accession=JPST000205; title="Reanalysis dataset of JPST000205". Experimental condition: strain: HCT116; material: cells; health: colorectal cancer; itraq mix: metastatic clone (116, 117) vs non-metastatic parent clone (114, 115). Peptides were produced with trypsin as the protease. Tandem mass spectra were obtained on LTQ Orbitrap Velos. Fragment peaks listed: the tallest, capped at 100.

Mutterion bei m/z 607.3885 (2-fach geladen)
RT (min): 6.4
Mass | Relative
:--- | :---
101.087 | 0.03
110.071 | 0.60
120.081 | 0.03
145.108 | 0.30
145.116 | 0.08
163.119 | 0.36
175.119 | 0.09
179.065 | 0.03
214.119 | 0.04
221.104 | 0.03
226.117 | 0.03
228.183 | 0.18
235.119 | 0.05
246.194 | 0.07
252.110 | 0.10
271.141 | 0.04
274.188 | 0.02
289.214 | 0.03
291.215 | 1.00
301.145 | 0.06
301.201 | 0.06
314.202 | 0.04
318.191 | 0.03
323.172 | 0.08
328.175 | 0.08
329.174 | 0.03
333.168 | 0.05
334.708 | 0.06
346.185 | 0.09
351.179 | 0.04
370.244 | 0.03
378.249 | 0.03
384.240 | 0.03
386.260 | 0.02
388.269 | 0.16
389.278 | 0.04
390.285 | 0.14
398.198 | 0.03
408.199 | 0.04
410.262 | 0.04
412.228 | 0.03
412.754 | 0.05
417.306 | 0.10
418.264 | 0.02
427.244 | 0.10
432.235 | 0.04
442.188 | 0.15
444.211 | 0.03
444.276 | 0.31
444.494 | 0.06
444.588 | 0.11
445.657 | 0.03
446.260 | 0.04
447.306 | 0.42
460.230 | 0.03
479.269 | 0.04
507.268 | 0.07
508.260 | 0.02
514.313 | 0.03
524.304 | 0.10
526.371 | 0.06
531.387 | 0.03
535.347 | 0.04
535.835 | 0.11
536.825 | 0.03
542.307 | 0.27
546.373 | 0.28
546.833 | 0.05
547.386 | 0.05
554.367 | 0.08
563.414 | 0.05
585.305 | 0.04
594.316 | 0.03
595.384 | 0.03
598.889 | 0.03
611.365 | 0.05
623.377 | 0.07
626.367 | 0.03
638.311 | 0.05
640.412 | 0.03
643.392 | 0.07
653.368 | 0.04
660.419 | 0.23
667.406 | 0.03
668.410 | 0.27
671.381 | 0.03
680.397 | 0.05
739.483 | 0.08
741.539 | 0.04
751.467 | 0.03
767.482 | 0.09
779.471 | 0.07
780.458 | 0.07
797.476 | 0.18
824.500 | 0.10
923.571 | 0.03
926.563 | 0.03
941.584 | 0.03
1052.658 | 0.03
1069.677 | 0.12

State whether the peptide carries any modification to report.
Yes. On the peptide: an iTRAQ 4-plex tag on the N-terminus, an iTRAQ 4-plex tag on K1 and an iTRAQ 4-plex tag on K7.

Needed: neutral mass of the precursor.
1212.762 Da, from (m/z − 1.00728) × 2.

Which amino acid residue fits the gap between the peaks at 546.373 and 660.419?
A gap of 114.046 fits asparagine (N), residue mass 114.043.

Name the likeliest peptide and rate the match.
[iTRAQ4plex]-K[iTRAQ4plex]HNVGVK[iTRAQ4plex]
Confidence: 0.99
Other candidates: -

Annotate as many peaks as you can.
y1+ 291.22
y2+ 390.29
y3+ 447.31
y4+ 546.37
y5+ 660.42
y6+ 797.48
b1+ 417.31
b2+ 554.37
b3+ 668.41
b4+ 767.48
b4++ 384.24
b5+ 824.50
b5++ 412.75
b6+ 923.57
y1-NH3+ 274.19
y5-NH3+ 643.39
a2+ 526.37
a3+ 640.41
a4+ 739.48
internal NV 214.12
internal HN 252.11
internal NVG 271.14
internal HNV 351.18
internal HNVG 408.20
H immonium 110.07

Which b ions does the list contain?
b1, b2, b3, b4, b5 and b6.

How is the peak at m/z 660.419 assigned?
m/z 660.419 is identified as y5+, representing the last 5 residues (NVGVK), charge 1+.

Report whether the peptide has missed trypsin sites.
The sequence shows 1: after K1.

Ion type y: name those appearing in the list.
y1, y2, y3, y4, y5 and y6.